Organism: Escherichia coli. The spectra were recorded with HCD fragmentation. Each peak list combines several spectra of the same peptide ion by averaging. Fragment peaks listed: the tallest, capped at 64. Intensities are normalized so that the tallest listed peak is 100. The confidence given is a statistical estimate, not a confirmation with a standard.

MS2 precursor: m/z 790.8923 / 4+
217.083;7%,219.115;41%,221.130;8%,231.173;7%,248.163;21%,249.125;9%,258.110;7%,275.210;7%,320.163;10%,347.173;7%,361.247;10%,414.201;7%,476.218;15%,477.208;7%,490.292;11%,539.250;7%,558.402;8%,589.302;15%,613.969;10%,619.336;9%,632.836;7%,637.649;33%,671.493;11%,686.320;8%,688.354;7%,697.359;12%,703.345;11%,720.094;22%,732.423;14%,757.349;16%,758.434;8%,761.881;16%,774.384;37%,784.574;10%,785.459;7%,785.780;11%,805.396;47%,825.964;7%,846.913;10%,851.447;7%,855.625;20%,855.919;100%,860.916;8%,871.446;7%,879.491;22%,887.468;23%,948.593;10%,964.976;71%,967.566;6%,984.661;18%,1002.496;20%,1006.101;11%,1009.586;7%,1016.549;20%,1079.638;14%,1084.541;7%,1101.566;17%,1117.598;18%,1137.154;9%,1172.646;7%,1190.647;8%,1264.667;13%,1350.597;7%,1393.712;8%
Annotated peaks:
- 248.163: y2 +TK
- 361.247: y3 +L
- 490.292: y4 +E
- 619.336: y5 +E
- 732.423: y6 +L
- 879.491: y7 +F
- 1016.549: y8 +H
- 1117.598: y9 +T
- 1264.667: y10 +F
- 632.836: y10++
- 1393.712: y11 +E
- 697.359: y11++
- 761.881: y12++ +E
- 805.396: y13++ +S
- 855.919: y14++ +T
- 964.976: y16++ +AF
- 688.354: y11-H2O++
- 846.913: y14-H2O++
- 217.083: int(SE)
- 219.115: int(AF)
- 221.130: int(FT-CO)
- 249.125: int(FT)
- 258.110: int(AGE)
- 320.163: int(AFT)
Likeliest peptide: DGKYVLAGEGNKAFTSEEFTHFLEELTK
Confidence: 99%
Molecular formula: C143H214N34O47
Theoretical neutral mass: 3159.5401 Da
Share of listed intensity explained: 51%
Bonds covered: 14 of 27
From protein: Enolase (eno, P0A6P9)
Location: 255-282
Taxon: Escherichia coli